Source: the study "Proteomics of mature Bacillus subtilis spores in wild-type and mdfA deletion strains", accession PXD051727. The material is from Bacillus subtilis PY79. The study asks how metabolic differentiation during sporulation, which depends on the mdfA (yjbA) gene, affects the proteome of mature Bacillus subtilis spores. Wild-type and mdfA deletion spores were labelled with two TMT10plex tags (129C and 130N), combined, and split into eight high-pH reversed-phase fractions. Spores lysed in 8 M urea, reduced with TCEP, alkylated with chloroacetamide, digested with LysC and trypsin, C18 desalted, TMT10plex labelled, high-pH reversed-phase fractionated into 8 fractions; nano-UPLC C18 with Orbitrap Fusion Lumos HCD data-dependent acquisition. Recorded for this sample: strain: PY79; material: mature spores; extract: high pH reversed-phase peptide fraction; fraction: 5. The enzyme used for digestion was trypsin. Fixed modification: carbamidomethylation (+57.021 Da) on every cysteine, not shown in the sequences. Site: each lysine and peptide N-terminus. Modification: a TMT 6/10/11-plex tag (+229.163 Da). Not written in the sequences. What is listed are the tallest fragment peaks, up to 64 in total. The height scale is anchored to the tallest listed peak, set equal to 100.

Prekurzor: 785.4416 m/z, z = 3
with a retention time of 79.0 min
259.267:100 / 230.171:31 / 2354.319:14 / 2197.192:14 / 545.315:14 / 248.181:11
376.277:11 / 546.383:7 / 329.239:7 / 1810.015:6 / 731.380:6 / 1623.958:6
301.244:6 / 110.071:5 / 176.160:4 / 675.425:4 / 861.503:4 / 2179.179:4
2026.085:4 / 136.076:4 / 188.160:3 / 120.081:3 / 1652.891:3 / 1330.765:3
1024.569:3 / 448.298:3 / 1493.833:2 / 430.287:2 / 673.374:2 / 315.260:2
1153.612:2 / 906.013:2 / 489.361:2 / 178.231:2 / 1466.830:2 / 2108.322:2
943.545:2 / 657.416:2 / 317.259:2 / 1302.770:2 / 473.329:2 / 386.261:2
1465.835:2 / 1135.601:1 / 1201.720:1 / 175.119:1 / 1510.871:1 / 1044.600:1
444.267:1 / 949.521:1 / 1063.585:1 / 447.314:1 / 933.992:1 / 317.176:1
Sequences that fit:
* VTDADIKEYWEGLK | 99%
Molecular formula: C100[13C]12H175N20[15N]3O31
Calculated monoisotopic mass: 2353.3138 Da
Precursor error: -4.6 ppm
Intensity explained: 46%
Bond coverage: 12 of 13
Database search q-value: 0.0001
Organism: Bacillus subtilis
Observed mass: 2353.303 Da
Residues the ladder does not order: A4-D5
Fragment assignments: 376.277 (y1), 489.361 (y2), 546.383 (y3), 675.425 (y4), 861.503 (y5), 1024.569 (y6), 1153.612 (y7), 1510.871 (y8), 1623.958 (y9), 1810.015 (y11), 2026.085 (y13), 329.239 (b1), 430.287 (b2), 545.315 (b3), 731.380 (b5), 1201.720 (b7), 1330.765 (b8), 1493.833 (b9), 657.416 (y4-H2O), 1135.601 (y7-H2O), 301.244 (a1), 1302.770 (a8), 1465.835 (a9), 2354.319 (precursor), 136.076 (immonium Y), 230.171 (whole tag), 1466.830 (a9 M+1)